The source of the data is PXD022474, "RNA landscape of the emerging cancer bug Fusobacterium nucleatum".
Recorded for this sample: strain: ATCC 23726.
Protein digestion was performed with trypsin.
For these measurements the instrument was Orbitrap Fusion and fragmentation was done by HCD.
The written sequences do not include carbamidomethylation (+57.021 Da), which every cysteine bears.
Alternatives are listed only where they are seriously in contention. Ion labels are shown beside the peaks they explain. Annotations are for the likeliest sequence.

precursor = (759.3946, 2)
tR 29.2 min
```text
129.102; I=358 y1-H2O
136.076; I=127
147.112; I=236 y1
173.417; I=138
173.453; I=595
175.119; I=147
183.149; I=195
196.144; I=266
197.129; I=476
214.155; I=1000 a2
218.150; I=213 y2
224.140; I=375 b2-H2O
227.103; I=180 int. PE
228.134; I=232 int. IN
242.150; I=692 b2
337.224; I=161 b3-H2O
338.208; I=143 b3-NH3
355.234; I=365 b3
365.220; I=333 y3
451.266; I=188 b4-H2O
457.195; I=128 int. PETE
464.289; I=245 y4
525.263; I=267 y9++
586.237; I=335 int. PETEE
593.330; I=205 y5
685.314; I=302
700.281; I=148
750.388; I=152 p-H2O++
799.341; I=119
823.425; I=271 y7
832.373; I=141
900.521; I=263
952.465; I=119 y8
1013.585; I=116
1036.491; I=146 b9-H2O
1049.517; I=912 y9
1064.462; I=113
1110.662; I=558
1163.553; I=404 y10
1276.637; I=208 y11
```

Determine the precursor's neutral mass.
1516.775 Da, i.e. (m/z − 1.00728) × 2.

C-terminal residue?
The residue is lysine (K).

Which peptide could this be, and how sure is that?
1. QLINPETEEVFAK (confidence 0.99)

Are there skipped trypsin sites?
No missed sites.

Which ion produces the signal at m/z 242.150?
What appears at m/z 242.150 is b2, namely the first 2 residues (QL), charge 1+.

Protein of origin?
Acetate kinase (ackA, Q8RED7), residues 16 to 28.